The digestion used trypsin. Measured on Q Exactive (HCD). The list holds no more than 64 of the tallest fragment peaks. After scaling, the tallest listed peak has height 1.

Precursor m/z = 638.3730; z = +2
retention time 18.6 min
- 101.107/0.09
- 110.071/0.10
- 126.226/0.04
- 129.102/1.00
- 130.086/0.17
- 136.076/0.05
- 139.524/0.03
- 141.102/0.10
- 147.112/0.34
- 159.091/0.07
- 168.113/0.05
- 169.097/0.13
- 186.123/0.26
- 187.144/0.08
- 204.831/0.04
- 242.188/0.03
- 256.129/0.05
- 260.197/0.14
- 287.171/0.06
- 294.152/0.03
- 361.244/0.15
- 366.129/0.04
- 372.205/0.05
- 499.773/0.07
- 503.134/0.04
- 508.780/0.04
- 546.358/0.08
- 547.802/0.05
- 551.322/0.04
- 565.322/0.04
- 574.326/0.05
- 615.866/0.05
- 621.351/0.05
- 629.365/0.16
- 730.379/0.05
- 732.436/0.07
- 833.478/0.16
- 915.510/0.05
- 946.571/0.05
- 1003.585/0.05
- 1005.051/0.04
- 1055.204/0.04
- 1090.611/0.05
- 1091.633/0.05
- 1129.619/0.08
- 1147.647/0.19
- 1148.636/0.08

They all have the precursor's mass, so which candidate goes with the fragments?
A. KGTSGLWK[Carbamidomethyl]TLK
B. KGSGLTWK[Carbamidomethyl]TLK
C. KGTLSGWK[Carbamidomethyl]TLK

KGSGLTWK[Carbamidomethyl]TLK (B).

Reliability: 0.90
Peaks accounted for: 147.112 is y1, 260.197 is y2, 361.244 is y3, 546.358 is y4, 732.436 is y5, 833.478 is y6, 946.571 is y7, 1003.585 is y8, 1090.611 is y9, 1147.647 is y10, 574.326 is y10^2+, 186.123 is b2, 730.379 is b7, 915.510 is b8, 508.780 is b9^2+, 1129.619 is b10, 565.322 is b10^2+, 129.102 is y1-H2O, 130.086 is y1-NH3, 168.113 is b2-H2O, 169.097 is b2-NH3, 256.129 is b3-NH3, 499.773 is b9-H2O^2+, 101.107 is a1, 629.365 is precursor-H2O^2+, 287.171 is internal K[Carbamidomethyl]T, 159.091 is W immonium